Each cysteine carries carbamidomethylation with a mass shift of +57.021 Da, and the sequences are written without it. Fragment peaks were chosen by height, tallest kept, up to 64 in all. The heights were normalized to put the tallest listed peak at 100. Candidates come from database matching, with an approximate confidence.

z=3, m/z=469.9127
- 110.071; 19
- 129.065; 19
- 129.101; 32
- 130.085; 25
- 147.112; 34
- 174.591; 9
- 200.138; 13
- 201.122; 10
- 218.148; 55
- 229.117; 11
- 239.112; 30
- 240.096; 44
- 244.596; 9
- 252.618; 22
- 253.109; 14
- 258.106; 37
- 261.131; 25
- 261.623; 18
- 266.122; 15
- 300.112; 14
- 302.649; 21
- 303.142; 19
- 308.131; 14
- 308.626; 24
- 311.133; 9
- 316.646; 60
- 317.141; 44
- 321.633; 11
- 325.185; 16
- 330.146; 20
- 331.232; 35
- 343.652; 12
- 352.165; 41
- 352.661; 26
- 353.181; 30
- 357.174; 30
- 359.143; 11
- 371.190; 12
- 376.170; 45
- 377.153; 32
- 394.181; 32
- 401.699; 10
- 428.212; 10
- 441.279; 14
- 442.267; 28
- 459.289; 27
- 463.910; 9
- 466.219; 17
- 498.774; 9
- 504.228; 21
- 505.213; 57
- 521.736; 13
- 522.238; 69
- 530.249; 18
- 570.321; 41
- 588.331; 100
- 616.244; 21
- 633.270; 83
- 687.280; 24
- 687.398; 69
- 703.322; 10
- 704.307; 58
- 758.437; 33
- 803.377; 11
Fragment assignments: 110.071 -> imm H, 129.101 -> y1-H2O, 130.085 -> y1-NH3, 147.112 -> y1, 200.138 -> y2-H2O, 201.122 -> y2-NH3, 218.148 -> y2, 229.117 -> internal-VE, 239.112 -> b2-H2O, 240.096 -> b2-NH3, 252.618 -> b4-H2O++, 253.109 -> b4-NH3++, 258.106 -> internal-EQ, 261.623 -> b4++, 266.122 -> internal-QH, 316.646 -> b5-H2O++, 317.141 -> b5-NH3++, 331.232 -> y3, 352.165 -> b6-H2O++, 352.661 -> b6-NH3++, 353.181 -> internal-EQI-H2O, 357.174 -> internal-VEQ, 371.190 -> internal-EQI, 376.170 -> b3-H2O, 377.153 -> b3-NH3, 394.181 -> b3, 401.699 -> b7-H2O++, 428.212 -> internal-QAVE, 441.279 -> y4-H2O, 442.267 -> y4-NH3, 459.289 -> y4, 463.910 -> p-H2O+++, 466.219 -> b8-H2O++, 498.774 -> y9-H2O++, 504.228 -> b4-H2O, 505.213 -> b4-NH3, 522.238 -> b4, 530.249 -> b9-H2O++, 570.321 -> y5-H2O, 588.331 -> y5, 633.270 -> b5-NH3, 687.398 -> y6, 703.322 -> b6-H2O, 704.307 -> b6-NH3, 758.437 -> y7, 803.377 -> b7-NH3
Likeliest peptide: QQHQQAVEQIAK
Estimated probability: 99%
Share of listed intensity explained: 83% | Cleavages seen: 9 of 11 | Neutral mass: 1406.716 Da | Order not shown by the fragments: Q1-H3

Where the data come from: The sample analysed here came from Homo sapiens. Protease: trypsin. Ion dissociation was performed by HCD.